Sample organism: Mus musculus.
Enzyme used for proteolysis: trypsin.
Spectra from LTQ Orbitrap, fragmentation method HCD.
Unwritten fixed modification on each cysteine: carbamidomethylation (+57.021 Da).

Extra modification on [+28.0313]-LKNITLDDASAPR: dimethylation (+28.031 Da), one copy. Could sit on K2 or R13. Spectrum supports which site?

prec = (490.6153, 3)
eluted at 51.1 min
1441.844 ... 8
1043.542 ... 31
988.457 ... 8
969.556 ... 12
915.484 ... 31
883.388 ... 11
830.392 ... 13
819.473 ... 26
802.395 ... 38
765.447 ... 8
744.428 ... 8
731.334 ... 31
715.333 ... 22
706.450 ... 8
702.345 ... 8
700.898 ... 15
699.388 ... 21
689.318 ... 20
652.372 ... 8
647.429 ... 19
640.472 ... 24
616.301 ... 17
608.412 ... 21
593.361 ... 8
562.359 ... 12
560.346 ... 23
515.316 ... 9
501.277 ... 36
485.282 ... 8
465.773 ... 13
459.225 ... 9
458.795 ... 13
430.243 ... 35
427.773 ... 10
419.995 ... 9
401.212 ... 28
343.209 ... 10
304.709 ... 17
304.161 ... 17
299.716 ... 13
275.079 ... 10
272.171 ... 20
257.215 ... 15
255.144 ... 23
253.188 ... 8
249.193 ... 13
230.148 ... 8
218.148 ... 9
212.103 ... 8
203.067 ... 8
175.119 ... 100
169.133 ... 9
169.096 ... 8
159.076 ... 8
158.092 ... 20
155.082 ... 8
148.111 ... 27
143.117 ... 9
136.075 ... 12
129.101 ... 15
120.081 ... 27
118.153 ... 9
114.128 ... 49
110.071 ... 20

The site turns out to be K2: [+28.0313]-LK[+28.0313]NITLDDASAPR. Compatible with y1 at 175.119, y4 at 430.243 and y5 at 501.277: K2. Not compatible: R13.

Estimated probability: 90%
Fragment matches: a1 = 114.128, y1-NH3 = 158.092, y1 = 175.119, y2-NH3 = 255.144, y2 = 272.171, b5-H2O++ = 304.709, y3 = 343.209, b7++ = 427.773, y4 = 430.243, b8++ = 485.282, y5 = 501.277, b5-H2O = 608.412, y6 = 616.301, y7 = 731.334, b8 = 969.556